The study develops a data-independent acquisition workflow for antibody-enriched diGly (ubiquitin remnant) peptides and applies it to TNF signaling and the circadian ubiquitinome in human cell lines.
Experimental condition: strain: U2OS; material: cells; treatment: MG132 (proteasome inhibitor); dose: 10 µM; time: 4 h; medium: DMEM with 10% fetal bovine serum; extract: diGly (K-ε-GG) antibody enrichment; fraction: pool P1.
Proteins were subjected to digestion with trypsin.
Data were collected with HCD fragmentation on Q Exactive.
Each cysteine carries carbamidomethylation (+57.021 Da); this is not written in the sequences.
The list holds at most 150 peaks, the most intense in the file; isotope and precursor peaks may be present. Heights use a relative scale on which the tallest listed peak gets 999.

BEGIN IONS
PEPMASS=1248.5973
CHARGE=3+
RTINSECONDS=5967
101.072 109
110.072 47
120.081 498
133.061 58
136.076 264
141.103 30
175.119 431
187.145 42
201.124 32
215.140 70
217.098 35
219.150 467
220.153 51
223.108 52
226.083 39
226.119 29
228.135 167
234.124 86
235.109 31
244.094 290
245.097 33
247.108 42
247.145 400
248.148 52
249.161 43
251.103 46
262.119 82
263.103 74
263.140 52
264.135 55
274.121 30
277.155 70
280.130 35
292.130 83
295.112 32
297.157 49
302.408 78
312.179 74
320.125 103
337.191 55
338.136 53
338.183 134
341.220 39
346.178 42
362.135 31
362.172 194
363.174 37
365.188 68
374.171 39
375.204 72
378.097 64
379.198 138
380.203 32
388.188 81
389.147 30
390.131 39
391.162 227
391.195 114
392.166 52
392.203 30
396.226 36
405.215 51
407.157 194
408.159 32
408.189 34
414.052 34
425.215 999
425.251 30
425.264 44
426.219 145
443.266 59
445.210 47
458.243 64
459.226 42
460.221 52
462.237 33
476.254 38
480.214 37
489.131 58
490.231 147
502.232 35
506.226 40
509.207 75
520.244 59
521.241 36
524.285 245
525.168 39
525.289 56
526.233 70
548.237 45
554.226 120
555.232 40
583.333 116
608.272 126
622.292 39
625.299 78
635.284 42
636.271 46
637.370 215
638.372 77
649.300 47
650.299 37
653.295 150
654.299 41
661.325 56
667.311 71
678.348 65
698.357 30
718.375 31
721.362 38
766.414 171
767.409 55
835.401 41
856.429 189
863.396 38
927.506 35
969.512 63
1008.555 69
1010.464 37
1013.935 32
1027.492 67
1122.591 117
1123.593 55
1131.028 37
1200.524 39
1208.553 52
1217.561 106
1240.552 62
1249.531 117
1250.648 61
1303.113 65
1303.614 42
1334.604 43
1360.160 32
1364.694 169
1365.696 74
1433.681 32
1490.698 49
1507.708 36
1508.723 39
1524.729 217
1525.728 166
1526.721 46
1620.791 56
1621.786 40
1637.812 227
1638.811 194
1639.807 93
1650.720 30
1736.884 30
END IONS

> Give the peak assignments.
y_3: 425.22
imm(F): 120.08
a_2: 219.15
y_1: 175.12
b_2: 247.15
internal-DQ: 244.09
imm(Y): 136.08
y_4: 524.29
internal-FDQ: 391.16
y_12: 1637.81
y_11: 1524.73
y_5: 637.37
b_3: 362.17
internal-DQY: 407.16
y_12 isotope: 1638.81
y_6: 766.41
y_10: 1364.69
internal-LN: 228.14
y_11 isotope: 1525.73
b_5: 653.30
b_4: 490.23
y_3 isotope: 426.22
y_2: 338.18
internal-FDQY: 554.23
y_8: 1122.59
imm(Q): 101.07
y_12 2nd isotope: 1639.81
internal-NF-CO: 234.12
internal-QY: 292.13
internal-NF: 262.12
a_5: 625.30
y_5 isotope: 638.37
internal-DM[+15.9949]FV: 509.21
internal-FD: 263.10
y_10 isotope: 1365.70
internal-LNF: 375.20
internal-YL: 277.16
internal-IT: 215.14
y_7: 1008.56
b_8: 1027.49
internal-DDM[+15.9949]: 378.10
y_9: 1250.65
internal-DQYL: 520.24
y_12-NH3: 1620.79
y_4 isotope: 525.29
y_8 isotope: 1123.59
internal-QY-CO: 264.14
b_2 isotope: 248.15
internal-SY-CO: 223.11
internal-FDQ isotope: 392.17
internal-QYL: 405.22
a_2 isotope: 220.15
b_5-NH3: 636.27
y_11 2nd isotope: 1526.72
internal-SY: 251.10
internal-YL-CO: 249.16
internal-IT-CO: 187.15
b_5-H2O: 635.28
b_5 isotope: 654.30
internal-FDQY isotope: 555.23
y_12-NH3 isotope: 1621.79
y_11-NH3 isotope: 1508.72
internal-DDM[+15.9949]F: 525.17
internal-NFIT: 476.25
b_7-NH3: 863.40
b_8-NH3: 1010.46
y_17++: 1131.03
b_3 isotope: 363.17
y_11-NH3: 1507.71
y_3-NH3: 408.19
a_4: 462.24
internal-DQ isotope: 245.10
internal-M[+15.9949]F: 295.11
internal-DQY isotope: 408.16
internal-FD-CO: 235.11
y_13: 1736.88
internal-LC: 274.12

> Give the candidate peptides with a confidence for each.
VFDQYLNFITLEDDM[+15.9949]FVLCNQNK[+114.0429]ELVSYR - very high

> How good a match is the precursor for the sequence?
Compared with the calculated m/z (1248.5955), the error amounts to +1.4 ppm.

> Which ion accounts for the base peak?
Ion y_3 is the peak at m/z 425.215: the last 3 residues (SYR), charge 1+.

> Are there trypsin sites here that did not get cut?
No missed cleavages.